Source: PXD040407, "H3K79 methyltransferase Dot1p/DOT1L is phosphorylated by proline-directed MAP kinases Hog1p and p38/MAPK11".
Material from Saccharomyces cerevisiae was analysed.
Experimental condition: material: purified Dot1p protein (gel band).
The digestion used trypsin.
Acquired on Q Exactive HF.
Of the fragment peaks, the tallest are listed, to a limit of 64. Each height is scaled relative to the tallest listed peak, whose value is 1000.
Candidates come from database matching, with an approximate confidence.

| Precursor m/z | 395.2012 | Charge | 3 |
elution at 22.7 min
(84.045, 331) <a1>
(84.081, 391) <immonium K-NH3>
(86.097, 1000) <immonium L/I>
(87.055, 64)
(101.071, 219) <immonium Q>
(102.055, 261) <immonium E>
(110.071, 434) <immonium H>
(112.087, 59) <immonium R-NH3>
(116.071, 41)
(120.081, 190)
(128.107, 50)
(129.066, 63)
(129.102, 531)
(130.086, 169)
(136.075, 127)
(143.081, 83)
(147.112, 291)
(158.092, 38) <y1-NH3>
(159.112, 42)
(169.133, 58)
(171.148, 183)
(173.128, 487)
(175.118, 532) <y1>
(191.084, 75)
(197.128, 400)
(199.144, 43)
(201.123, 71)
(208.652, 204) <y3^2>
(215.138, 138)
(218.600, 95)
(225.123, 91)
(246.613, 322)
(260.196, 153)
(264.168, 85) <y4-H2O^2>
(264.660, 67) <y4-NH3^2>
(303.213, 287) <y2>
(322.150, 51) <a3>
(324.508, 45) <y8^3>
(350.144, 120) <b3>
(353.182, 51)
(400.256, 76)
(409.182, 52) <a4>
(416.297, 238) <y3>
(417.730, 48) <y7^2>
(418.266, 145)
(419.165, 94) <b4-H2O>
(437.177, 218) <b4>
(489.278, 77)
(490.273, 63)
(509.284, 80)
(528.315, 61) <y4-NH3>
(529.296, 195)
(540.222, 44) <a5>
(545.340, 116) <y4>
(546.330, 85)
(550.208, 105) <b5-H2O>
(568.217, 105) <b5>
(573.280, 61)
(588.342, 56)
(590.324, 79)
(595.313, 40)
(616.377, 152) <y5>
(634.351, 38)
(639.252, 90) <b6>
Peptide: [Gln->pyro-Glu]-QTHSMAELKR (99%)
Mods: cyclisation to pyroglutamate on the N-terminus | Matched intensity: 53% | Bond coverage: 8 of 9 | Taxon: Saccharomyces cerevisiae | Residues whose order the peaks leave open: Q1-T2